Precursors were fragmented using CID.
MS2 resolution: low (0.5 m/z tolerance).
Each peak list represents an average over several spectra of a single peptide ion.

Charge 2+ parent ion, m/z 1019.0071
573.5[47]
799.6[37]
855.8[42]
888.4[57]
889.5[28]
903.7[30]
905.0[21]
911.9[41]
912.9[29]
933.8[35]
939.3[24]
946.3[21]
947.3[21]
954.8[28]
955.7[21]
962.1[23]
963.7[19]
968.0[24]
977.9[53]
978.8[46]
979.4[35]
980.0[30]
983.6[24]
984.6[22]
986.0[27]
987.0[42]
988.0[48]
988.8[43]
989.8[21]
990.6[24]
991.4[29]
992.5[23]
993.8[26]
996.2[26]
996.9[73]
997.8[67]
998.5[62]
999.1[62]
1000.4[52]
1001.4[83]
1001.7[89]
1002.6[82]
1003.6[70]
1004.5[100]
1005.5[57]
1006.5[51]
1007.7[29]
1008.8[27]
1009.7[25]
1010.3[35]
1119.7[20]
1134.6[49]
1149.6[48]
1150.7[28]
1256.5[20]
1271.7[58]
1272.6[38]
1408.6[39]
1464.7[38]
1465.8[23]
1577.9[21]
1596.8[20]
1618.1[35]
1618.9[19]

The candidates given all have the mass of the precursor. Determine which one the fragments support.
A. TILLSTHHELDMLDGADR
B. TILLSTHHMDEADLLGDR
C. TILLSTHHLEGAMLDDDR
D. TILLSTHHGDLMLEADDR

Choose B, TILLSTHHMDEADLLGDR.

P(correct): 99%
What each peak is:
1271.7 → y11
888.4 → y8
1134.6 → y10
1149.6 → b10
573.5 → y5
855.8 → y15²⁺
1408.6 → y12
1272.6 → y11+i
1464.7 → b13
1010.3 → precursor-H2O²⁺
903.7 → b8
1150.7 → b10+i
889.5 → y8+i
1465.8 → b13+i
1577.9 → b14
1596.8 → y14